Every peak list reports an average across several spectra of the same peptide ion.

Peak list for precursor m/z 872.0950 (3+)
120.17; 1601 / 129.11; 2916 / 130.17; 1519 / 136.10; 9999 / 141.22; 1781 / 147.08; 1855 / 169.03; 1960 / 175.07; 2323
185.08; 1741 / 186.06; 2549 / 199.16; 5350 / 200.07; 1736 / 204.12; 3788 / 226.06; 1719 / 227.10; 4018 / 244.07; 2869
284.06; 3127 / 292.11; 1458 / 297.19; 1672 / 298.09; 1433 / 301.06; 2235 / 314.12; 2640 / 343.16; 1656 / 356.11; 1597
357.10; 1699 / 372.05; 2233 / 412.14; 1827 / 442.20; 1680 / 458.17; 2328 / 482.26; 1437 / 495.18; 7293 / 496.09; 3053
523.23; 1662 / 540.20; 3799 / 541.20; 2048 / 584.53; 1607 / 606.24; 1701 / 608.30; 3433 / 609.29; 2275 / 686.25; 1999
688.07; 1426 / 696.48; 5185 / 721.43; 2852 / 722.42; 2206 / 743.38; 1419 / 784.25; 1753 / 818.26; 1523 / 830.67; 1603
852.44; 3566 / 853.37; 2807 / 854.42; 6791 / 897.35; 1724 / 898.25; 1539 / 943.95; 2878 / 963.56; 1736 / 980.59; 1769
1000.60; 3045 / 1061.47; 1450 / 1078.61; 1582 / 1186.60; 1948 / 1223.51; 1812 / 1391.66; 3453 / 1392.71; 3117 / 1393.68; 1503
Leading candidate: IIETTQGQ[Deamidated]STYPADQQMLIYQGK
Chance of being right: 0.80
Other candidates: IIETTQGQSTYPADQ[Deamidated]QMLIYQGK (0.10); IIETTQ[Deamidated]GQSTYPADQQMLIYQGK (0.05)
Annotation (best match): 129.11 (y1-18), 136.10 (Y immonium), 147.08 (y1), 186.06 (y2-18), 199.16 (a2), 204.12 (y2), 227.10 (b2), 314.12 (y3-18), 356.11 (b3), 495.18 (y4), 496.09 (y4+i), 540.20 (b5-18), 608.30 (y5), 686.25 (b6), 696.48 (y12^2 or b13^2), 721.43 (y6), 743.38 (b7), 852.44 (y7), 854.42 (b8-18), 963.56 (y8-17), 980.59 (y8), 1223.51 (b11 or y10), 1391.66 (y12 or b13)

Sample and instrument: Sample source (organism): Zea mays. The fragments were produced by HCD. The fragment scans are low resolution (about ±0.5 m/z).